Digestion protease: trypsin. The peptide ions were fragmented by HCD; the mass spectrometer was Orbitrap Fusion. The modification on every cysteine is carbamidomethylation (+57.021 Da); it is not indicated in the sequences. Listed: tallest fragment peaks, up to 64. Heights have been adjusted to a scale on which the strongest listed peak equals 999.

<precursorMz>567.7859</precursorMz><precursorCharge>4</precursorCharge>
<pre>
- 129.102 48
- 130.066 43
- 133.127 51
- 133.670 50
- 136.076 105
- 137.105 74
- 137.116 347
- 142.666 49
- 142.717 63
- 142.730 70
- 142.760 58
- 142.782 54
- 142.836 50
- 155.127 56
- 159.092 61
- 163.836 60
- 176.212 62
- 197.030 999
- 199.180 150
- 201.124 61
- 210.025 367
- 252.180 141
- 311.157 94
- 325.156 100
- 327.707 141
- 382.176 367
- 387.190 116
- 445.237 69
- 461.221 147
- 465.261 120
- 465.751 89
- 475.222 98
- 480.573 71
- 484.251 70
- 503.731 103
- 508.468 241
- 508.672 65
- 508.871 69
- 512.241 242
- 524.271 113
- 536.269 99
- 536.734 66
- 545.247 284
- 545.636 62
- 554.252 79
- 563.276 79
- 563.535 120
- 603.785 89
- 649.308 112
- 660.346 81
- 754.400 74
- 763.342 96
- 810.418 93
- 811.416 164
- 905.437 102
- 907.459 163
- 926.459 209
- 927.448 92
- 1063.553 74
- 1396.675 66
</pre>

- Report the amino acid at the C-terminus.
  K, that is, lysine.

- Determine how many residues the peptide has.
  Residues: 21.

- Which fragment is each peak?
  {"y1+ +K[Label:13C(6)15N(2)]": 155.13, "y2+ +P": 252.18, "y7+": 811.42, "y8+ +D": 926.46, "y12++": 660.35, "y14++ +NW": 810.42, "b6+": 512.24, "b7+ +H": 649.31, "b7++": 325.16, "b8+ +N": 763.34, "b8++": 382.18, "b9++ +W": 475.22, "b10++ +G": 503.73, "b11++ +T": 554.25, "b12++ +V": 603.79, "y1-H2O+": 137.12, "b11-H2O++": 545.25, "a6+": 484.25, "prec-H2O++++": 563.28, "prec-NH3++++": 563.54, "Imm-W": 159.09}

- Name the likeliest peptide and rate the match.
  R[Label:13C(6)15N(4)]GGSGSHNWGTVK[Label:13C(6)15N(2)]DELTESPK[Label:13C(6)15N(2)]
Assignment confidence: high

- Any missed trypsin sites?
  Missed cleavages: none.

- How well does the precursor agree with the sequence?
  The expected m/z is 567.7858, making the error +0.2 ppm.